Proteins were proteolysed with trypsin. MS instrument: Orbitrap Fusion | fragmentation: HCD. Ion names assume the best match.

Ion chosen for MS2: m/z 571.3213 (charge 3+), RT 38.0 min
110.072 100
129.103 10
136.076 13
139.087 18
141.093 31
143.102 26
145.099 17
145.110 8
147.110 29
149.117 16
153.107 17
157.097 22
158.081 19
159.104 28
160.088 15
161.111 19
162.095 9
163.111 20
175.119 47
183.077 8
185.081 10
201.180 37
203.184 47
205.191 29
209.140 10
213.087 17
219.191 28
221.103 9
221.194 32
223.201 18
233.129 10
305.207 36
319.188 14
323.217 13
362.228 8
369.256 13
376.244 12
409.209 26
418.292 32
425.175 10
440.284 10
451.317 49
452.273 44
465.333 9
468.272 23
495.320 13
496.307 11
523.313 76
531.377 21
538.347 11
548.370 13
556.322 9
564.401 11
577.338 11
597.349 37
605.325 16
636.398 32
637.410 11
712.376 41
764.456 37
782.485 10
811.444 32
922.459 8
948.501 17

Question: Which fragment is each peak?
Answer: 175.119 y1 | 496.307 y4 | 597.349 y5 | 712.376 y6 | 811.444 y7 | 948.501 y8 | 452.273 b1 | 523.313 b2 | 636.398 b3 | 764.456 b4 | 495.320 a2 | 425.175 int. DTHA | 110.072 imm H

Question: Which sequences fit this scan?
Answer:
1. (+304.21)-FALQHVDTHALR (prob. 99%)